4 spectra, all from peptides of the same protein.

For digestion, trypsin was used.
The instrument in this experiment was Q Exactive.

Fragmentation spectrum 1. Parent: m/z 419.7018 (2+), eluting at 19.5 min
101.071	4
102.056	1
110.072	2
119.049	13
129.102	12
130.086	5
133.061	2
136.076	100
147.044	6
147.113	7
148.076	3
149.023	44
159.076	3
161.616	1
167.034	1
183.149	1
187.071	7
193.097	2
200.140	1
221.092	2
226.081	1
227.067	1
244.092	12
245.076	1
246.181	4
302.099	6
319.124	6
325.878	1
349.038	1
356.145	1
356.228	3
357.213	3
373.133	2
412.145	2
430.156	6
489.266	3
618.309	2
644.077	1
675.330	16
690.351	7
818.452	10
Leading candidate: YGEDQVK
Certainty: very high, 99%
Other candidates: -
What each peak is:
101.071 → immonium Q
102.056 → immonium E
129.102 → y1-H2O
130.086 → y1-NH3
136.076 → immonium Y
147.113 → y1
159.076 → GE-CO internal
187.071 → GE internal
193.097 → a2
221.092 → b2
227.067 → ED-H2O internal
244.092 → DQ internal
245.076 → ED internal
246.181 → y2
302.099 → GED internal
356.228 → y3-H2O
357.213 → y3-NH3
373.133 → EDQ internal
430.156 → GEDQ internal
489.266 → y4
618.309 → y5
675.330 → y6

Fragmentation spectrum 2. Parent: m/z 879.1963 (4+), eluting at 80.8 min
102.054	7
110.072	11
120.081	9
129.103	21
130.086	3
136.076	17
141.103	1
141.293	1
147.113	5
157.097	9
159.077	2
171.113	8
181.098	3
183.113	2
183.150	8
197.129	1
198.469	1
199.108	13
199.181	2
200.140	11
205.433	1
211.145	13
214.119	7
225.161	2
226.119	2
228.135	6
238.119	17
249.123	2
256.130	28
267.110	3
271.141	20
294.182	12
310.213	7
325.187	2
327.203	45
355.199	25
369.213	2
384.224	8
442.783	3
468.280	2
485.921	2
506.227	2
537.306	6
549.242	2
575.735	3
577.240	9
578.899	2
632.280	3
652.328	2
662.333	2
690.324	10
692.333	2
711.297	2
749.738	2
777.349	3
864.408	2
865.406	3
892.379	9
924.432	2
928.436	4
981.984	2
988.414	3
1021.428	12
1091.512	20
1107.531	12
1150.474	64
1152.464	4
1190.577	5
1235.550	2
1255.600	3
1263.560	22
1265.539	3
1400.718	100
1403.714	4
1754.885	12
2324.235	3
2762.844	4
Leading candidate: YFEHLSDEEIIGVNLPTGVPLVYEFDKDFK
Certainty: very high, 99%
Other candidates: -
What each peak is:
102.054 → immonium E
110.072 → immonium H
120.081 → immonium F
129.103 → y1-H2O
130.086 → y1-NH3
136.076 → immonium Y
147.113 → y1
157.097 → GV internal
159.077 → TG internal
171.113 → IG internal
181.098 → PT-H2O internal
183.150 → LP-CO internal
197.129 → VP internal
199.108 → PT internal
200.140 → NL-CO internal
211.145 → LP internal
214.119 → VN internal
228.135 → NL internal
238.119 → PTG-H2O internal
256.130 → PTG internal
267.110 → EH internal
271.141 → GVN internal
294.182 → y2
310.213 → VPL internal
325.187 → NLP internal
327.203 → VNL internal
355.199 → PTGV internal
369.213 → LPTG internal
384.224 → IGVN internal
506.227 → FDKD internal
537.306 → y4
575.735 → b9^2+
577.240 → b4
632.280 → b10^2+
652.328 → y5
662.333 → a5
690.324 → b5
692.333 → y11-NH3^2+
777.349 → b6
892.379 → b7
928.436 → y7
1021.428 → b8
1091.512 → y8
1150.474 → b9
1190.577 → y9
1263.560 → b10
1400.718 → y11
1403.714 → y25-H2O^2+
1754.885 → y15

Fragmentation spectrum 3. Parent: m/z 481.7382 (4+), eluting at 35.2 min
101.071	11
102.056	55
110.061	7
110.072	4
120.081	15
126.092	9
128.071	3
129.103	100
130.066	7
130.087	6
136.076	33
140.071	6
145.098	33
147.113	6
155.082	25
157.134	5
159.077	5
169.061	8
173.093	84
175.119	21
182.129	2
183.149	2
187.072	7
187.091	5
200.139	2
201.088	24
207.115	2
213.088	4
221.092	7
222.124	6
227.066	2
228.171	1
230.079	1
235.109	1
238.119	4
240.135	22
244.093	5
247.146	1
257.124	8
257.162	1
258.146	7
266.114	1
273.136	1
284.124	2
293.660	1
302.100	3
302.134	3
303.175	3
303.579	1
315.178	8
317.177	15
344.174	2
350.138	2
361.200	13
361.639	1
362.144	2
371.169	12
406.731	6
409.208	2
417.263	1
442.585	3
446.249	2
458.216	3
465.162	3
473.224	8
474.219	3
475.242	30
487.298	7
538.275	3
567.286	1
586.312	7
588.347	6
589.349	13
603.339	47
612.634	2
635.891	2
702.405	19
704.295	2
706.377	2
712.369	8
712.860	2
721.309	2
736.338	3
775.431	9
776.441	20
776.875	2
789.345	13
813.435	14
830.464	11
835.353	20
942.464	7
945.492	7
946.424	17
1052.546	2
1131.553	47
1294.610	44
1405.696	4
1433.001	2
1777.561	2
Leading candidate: AETAEKYGEDQVKNWR
Certainty: very high, 99%
Other candidates: -
What each peak is:
101.071 → immonium Q
102.056 → immonium E
136.076 → immonium Y
159.077 → GE-CO internal
169.061 → GE-H2O internal
173.093 → a2
175.119 → y1
187.072 → GE internal
201.088 → b2
221.092 → YG internal
228.171 → VK internal
240.135 → EK-H2O internal
244.093 → DQ internal
258.146 → EK internal
284.124 → b3-H2O
293.660 → y4-NH3^2+
302.100 → GED internal
302.134 → b3
344.174 → y2-NH3
350.138 → YGE internal
361.200 → y2
458.216 → y3-NH3
465.162 → YGED internal
475.242 → y3
586.312 → y4-NH3
603.339 → y4
702.405 → y5
813.435 → y6-NH3
830.464 → y6
945.492 → y7
1131.553 → y9
1294.610 → y10
1405.696 → y11-NH3

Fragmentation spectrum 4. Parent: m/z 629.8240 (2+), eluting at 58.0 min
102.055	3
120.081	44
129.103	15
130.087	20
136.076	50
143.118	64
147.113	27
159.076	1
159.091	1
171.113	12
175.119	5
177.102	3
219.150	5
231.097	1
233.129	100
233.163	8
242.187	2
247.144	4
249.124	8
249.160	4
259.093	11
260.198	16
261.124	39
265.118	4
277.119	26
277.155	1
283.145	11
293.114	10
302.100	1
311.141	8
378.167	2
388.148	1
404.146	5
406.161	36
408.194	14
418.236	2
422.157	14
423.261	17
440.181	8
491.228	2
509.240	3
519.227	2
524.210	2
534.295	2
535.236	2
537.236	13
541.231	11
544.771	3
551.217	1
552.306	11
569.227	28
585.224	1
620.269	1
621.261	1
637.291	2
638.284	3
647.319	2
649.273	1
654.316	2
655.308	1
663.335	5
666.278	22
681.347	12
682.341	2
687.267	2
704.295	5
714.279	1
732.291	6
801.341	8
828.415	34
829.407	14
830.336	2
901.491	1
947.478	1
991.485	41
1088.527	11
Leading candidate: AVPYFEEYIK
Certainty: very high, 99%
Other candidates: -
What each peak is:
102.055 → immonium E
120.081 → immonium F
129.103 → y1-H2O
130.087 → y1-NH3
136.076 → immonium Y
143.118 → a2
147.113 → y1
171.113 → b2
231.097 → EE-CO internal
233.129 → PY-CO internal
242.187 → y2-H2O
249.124 → FE-CO internal
249.160 → YI-CO internal
259.093 → EE internal
260.198 → y2
261.124 → PY internal
265.118 → EY-CO internal
277.119 → FE internal
277.155 → YI internal
283.145 → YF-CO internal
293.114 → EY internal
311.141 → YF internal
404.146 → EEY-H2O internal
406.161 → FEE internal
408.194 → PYF internal
422.157 → EEY internal
423.261 → y3
440.181 → YFE internal
534.295 → y4-H2O
537.236 → PYFE internal
544.771 → y8^2+
552.306 → y4
569.227 → YFEE internal
663.335 → y5-H2O
666.278 → PYFEE internal
681.347 → y5
828.415 → y6
991.485 → y7
1088.527 → y8

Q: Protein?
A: 2,3-bisphosphoglycerate-dependent phosphoglycerate mutase (gpmA, A0A0B7GTS8, Treponema phagedenis).

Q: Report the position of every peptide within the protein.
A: AETAEKYGEDQVKNWR (98-113), YGEDQVK (104-110), AVPYFEEYIK (158-167), YFEHLSDEEIIGVNLPTGVPLVYEFDKDFK (191-220).

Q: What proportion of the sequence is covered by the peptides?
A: 56/247 residues (23%).